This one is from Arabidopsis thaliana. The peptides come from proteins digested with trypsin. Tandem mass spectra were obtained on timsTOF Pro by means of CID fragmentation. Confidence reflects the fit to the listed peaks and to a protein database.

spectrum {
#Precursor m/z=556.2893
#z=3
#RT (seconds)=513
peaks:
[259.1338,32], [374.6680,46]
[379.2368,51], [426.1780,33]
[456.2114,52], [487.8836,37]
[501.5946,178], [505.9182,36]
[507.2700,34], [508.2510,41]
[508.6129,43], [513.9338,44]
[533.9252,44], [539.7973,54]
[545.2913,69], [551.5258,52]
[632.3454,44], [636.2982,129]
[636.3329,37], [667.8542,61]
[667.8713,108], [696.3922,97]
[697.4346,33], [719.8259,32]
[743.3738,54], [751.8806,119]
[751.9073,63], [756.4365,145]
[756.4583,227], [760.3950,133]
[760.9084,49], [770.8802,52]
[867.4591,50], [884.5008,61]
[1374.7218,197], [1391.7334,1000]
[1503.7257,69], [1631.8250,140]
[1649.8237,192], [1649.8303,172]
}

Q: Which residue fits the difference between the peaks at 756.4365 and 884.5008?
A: For a gap of 128.0643, the match is glutamine (Q), with residue mass 128.0586.

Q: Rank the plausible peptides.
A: FQGQQH(+57.02)QPEQVRK - high

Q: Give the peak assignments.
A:
| m/z | ion |
|---|---|
| 1391.73 | y11 |
| 756.44 | y6 |
| 760.40 | y12(2+) |
| 751.88 | b12-H2O(2+) |
| 1503.73 | b12-NH3 |
| 884.50 | y7 |
| 667.85 | y10(2+) |
| 539.80 | y8(2+) |
| 456.21 | b7(2+) |
| 867.46 | y7-NH3 |

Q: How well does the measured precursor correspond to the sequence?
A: The error is +7.5 ppm relative to the theoretical m/z of 556.2851.

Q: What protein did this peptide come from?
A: 2S seed storage protein 4 (AT2S4, P15460), residues 123 to 135; the same sequence is also encoded elsewhere (other genes: 1).

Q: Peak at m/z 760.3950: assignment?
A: What appears at m/z 760.3950 is y12(2+), namely the last 12 residues (QGQQHQPEQVRK), charge 2+.

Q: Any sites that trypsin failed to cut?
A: 1 found, after R12.